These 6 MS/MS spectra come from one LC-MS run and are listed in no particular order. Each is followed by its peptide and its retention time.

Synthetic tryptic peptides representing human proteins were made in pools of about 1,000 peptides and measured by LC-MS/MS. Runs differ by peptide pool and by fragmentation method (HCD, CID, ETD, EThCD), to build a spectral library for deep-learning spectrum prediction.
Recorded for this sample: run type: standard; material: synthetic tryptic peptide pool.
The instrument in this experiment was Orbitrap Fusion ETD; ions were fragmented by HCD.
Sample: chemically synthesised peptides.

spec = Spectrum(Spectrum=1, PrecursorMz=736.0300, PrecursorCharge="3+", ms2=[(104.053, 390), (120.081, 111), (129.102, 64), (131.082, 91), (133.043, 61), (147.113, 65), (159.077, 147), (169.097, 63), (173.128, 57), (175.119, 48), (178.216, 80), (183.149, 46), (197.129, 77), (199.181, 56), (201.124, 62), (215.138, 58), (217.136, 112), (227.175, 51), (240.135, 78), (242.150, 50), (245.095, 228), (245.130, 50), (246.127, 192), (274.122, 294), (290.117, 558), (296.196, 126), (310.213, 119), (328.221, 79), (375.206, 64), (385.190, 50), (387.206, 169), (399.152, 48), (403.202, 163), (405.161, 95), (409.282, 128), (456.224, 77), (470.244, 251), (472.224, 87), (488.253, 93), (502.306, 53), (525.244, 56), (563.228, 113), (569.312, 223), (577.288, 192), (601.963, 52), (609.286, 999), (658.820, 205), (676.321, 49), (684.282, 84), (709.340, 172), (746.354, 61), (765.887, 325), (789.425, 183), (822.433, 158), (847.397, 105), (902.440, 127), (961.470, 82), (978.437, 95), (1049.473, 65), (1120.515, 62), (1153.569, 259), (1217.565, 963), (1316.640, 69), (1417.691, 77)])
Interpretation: SAMLC[+57.0215]ILTVPAAMTSHDLM[+15.9949]K - 0.98
Fragment assignments: imm(M) = 104.053, y(1)-H2O = 129.102, a(2) = 131.082, imm(C(cam)) = 133.043, y(1) = 147.113, b(2) = 159.077, int. PA = 169.097, int. TV-CO = 173.128, int. VP = 197.129, int. IL-CO = 199.181, int. TV = 201.124, int. LT = 215.138, int. ML-CO = 217.136, int. IL = 227.175, int. PAA = 240.135, int. ML = 245.130, int. LC[+57.0215]-CO = 246.127, int. LC[+57.0215] = 274.122, b(3) = 290.117, int. ILT-H2O = 310.213, int. ILT = 328.221, a(4) = 375.206, b(4)-H2O = 385.190, int. LC[+57.0215]I = 387.206, b(4) = 403.202, int. MLC[+57.0215] = 405.161, int. PAAMT = 472.224, int. C[+57.0215]ILT = 488.253, y(9)^2+ = 525.244, b(5) = 563.228, y(11)-CH4SO^2+ = 577.288, y(11)^2+ = 609.286, y(12)^2+ = 658.820, b(6) = 676.321, y(13)^2+ = 709.340, y(6) = 746.354, y(14)^2+ = 765.887, y(15)^2+ = 822.433, y(7) = 847.397, y(16)^2+ = 902.440, y(8) = 978.437, y(9) = 1049.473, y(10) = 1120.515, y(11)-CH4SO = 1153.569, y(11) = 1217.565, y(12) = 1316.640, y(13) = 1417.691
RT: 49.8 min

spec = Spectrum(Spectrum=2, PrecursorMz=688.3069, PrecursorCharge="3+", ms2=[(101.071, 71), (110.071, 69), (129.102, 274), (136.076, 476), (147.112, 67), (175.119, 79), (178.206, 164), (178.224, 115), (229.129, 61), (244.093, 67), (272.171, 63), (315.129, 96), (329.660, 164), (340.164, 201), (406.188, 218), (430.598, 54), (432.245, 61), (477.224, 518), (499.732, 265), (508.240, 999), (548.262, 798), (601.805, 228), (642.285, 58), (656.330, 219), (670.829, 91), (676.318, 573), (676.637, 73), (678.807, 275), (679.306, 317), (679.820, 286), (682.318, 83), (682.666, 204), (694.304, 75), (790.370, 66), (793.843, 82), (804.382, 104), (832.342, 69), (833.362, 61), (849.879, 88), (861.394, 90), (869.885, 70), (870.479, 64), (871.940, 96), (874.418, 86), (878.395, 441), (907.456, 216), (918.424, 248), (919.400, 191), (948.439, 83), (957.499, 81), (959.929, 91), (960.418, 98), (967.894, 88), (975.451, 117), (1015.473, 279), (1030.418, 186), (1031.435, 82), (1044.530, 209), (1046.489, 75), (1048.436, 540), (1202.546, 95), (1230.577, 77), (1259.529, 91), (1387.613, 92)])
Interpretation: GSYGSTAHASEPGGQQAAAC[+57.0215]R - 0.99
Fragment assignments: imm(Q) = 101.071, imm(H) = 110.071, imm(Y) = 136.076, y(1) = 175.119, int. PGGQ = 340.164, y(3) = 406.188, y(4) = 477.224, y(10)-NH3^2+ = 499.732, y(10)^2+ = 508.240, y(5) = 548.262, y(6) = 676.318, b(15)^2+ = 694.304, b(17)^2+ = 793.843, y(7) = 804.382, y(17)^2+ = 849.879, y(8) = 861.394, y(18)-NH3^2+ = 869.885, y(18)^2+ = 878.395, y(9) = 918.424, b(10) = 919.400, y(19)^2+ = 959.929, y(19)^2+ 13C = 960.418, y(10) = 1015.473, b(11)-H2O = 1030.418, b(11)-H2O 13C = 1031.435, b(11) = 1048.436, b(14) = 1259.529, b(15) = 1387.613
RT: 15.9 min

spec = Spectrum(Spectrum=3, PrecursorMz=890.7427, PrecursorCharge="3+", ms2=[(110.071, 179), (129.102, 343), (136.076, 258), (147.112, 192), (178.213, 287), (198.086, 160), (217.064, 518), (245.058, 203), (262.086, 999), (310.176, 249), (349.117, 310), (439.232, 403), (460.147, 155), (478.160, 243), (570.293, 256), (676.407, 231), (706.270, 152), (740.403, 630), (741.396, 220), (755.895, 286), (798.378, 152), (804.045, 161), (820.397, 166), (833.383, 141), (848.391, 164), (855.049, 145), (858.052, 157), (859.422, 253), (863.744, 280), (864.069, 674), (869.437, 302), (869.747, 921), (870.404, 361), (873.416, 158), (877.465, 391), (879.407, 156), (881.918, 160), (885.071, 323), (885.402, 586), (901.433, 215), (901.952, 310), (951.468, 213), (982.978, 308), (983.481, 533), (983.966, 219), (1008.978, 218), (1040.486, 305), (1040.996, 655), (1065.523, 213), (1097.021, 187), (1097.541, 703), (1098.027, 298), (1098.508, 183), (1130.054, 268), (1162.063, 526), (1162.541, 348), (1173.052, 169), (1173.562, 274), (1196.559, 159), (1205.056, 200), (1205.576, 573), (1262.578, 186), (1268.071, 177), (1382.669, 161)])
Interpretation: M[+15.9949]NSELDYYEKFEEVHGILM[+15.9949]YK - 0.99
Fragment assignments: imm(H) = 110.071, y(1)-H2O = 129.102, imm(Y) = 136.076, y(1) = 147.112, b(2)-CH4SO = 198.086, b(2)-NH3 = 245.058, b(2) = 262.086, y(2) = 310.176, b(3) = 349.117, y(7)^2+ = 439.232, b(4)-H2O = 460.147, b(4) = 478.160, y(4) = 570.293, y(6)-CH4SO = 676.407, b(6) = 706.270, y(6) = 740.403, y(6) 13C = 741.396, y(14)-CH4SO^2+ = 869.437, y(7) = 877.465, parent-NH3^3+ = 885.071, parent-NH3^3+ 13C = 885.402, y(14)^2+ = 901.433, y(15)^2+ = 982.978, y(15)^2+ 13C = 983.481, y(16)^2+ = 1040.486, y(16)^2+ 13C = 1040.996, y(17)^2+ = 1097.021, b(18)-H2O^2+ = 1098.508, y(19)-NH3^2+ = 1196.559, y(19)^2+ = 1205.056, b(20)^2+ = 1262.578
RT: 43.1 min

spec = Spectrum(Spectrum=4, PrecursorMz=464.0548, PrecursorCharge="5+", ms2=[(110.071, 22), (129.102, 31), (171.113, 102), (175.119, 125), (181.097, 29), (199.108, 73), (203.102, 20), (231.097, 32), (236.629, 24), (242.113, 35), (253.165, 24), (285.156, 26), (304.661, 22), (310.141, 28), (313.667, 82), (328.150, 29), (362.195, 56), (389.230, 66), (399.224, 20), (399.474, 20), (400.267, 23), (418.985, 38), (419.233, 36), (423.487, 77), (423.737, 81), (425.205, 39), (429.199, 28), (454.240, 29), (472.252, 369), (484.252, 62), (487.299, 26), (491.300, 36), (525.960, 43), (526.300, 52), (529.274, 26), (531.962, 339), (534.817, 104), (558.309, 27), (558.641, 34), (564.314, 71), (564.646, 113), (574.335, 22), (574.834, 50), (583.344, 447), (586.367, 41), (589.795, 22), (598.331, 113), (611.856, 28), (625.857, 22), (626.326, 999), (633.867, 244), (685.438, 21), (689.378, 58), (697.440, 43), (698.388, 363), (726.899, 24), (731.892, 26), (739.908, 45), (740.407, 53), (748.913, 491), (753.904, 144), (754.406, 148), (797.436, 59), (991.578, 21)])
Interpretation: LRSDPGPPTETPSQRPSPLKR - 0.99
Fragment assignments: int. PT-CO = 171.113, y(1) = 175.119, int. PT-H2O = 181.097, int. PT = 199.108, int. TE-CO = 203.102, int. TE = 231.097, b(4)^2+ = 236.629, b(2)-NH3 = 253.165, b(5)^2+ = 285.156, b(6)-H2O^2+ = 304.661, int. PTE-H2O = 310.141, b(6)^2+ = 313.667, int. PTE = 328.150, b(7)^2+ = 362.195, y(10)^3+ = 389.230, int. PPTE = 425.205, int. PTET = 429.199, b(4)-H2O = 454.240, b(4) = 472.252, y(8)^2+ = 491.300, y(9)-NH3^2+ = 526.300, y(14)^3+ = 531.962, y(9)^2+ = 534.817, y(15)^3+ = 564.314, y(15)^3+ 13C = 564.646, y(10)-H2O^2+ = 574.335, y(10)-NH3^2+ = 574.834, y(10)^2+ = 583.344, a(6) = 598.331, b(6) = 626.326, y(11)^2+ = 633.867, y(12)-H2O^2+ = 689.378, y(6) = 697.440, y(12)^2+ = 698.388, y(13)-H2O^2+ = 739.908, y(13)-H2O^2+ 13C = 740.407, y(13)^2+ = 748.913, y(14)^2+ = 797.436
RT: 19.7 min

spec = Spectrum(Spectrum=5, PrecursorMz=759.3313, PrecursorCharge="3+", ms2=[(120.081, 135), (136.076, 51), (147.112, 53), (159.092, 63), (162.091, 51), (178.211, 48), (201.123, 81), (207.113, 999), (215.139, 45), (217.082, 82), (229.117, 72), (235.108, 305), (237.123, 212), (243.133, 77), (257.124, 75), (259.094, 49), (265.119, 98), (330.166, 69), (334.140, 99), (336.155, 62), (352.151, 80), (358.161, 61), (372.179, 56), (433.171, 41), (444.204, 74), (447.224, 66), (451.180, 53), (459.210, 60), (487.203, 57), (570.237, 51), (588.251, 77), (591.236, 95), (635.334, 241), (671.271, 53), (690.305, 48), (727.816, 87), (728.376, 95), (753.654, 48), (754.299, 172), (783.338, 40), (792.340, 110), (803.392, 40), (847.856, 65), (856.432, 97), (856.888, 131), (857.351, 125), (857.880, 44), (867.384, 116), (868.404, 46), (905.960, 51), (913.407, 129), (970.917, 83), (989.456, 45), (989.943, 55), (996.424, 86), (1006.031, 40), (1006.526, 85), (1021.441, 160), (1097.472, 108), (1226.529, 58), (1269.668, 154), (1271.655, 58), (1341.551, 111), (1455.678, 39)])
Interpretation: SFTDLEELDETELYM[+15.9949]C[+57.0215]HK - 0.99
Fragment assignments: imm(F) = 120.081, imm(Y) = 136.076, y(1) = 147.112, int. DL-CO = 201.123, a(2) = 207.113, int. LE-CO = 215.139, int. TD = 217.082, int. DL = 229.117, b(2) = 235.108, int. LE = 243.133, int. EE = 259.094, int. TDL = 330.166, b(3) = 336.155, int. DLE = 358.161, int. LEE = 372.179, b(4)-H2O = 433.171, y(3) = 444.204, b(4) = 451.180, int. TDLE = 459.210, int. DLEE = 487.203, y(4) = 591.236, y(10)^2+ = 671.271, y(5)-CH4SO = 690.305, y(11)^2+ = 727.816, parent-NH3^3+ = 753.654, y(5) = 754.299, y(12)-H2O^2+ = 783.338, y(12)^2+ = 792.340, y(6)-CH4SO = 803.392, y(13)-H2O^2+ = 847.856, y(6) = 867.384, y(14)^2+ = 913.407, y(15)^2+ = 970.917, y(7) = 996.424, y(16)^2+ = 1021.441, y(8) = 1097.472, y(9) = 1226.529, y(10) = 1341.551
RT: 41.5 min

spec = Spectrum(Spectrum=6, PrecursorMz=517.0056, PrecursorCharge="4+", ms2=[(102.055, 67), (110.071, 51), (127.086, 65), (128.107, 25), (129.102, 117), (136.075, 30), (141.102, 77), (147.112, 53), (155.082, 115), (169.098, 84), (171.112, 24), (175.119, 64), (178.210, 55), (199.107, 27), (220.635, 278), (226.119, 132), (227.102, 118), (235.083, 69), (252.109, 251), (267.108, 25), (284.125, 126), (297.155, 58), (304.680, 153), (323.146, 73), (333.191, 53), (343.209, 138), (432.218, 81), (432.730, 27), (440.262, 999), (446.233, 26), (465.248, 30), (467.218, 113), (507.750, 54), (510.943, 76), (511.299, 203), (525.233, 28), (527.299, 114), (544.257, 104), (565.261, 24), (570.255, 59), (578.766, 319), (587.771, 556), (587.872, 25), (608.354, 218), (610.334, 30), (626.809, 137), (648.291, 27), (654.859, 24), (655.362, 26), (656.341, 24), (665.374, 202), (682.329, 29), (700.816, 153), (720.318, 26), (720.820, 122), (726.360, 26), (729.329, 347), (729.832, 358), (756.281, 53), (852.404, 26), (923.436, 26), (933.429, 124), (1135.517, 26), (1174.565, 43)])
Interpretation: NHAGGQRPDPGSPEGPAPPAR - 0.99
Fragment assignments: imm(E) = 102.055, imm(H) = 110.071, int. PG-CO = 127.086, int. PA-CO = 141.102, int. PG = 155.082, int. PA = 169.098, y(1) = 175.119, int. PE-CO = 199.107, y(4)^2+ = 220.635, int. GPA = 226.119, int. PE = 227.102, b(2)-NH3 = 235.083, b(2) = 252.109, int. PEG = 284.125, y(6)^2+ = 304.680, b(3) = 323.146, y(7)^2+ = 333.191, y(3) = 343.209, y(4) = 440.262, b(9)^2+ = 467.218, y(5) = 511.299, int. PGSPEG = 525.233, b(11)^2+ = 544.257, b(12)-H2O^2+ = 578.766, b(12)^2+ = 587.771, y(6) = 608.354, y(7) = 665.374, b(14)^2+ = 700.816, b(15)-H2O^2+ = 720.318, b(15)-NH3^2+ = 720.820, b(15)^2+ = 729.329, b(15)^2+ 13C = 729.832, b(9) = 933.429
RT: 15.8 min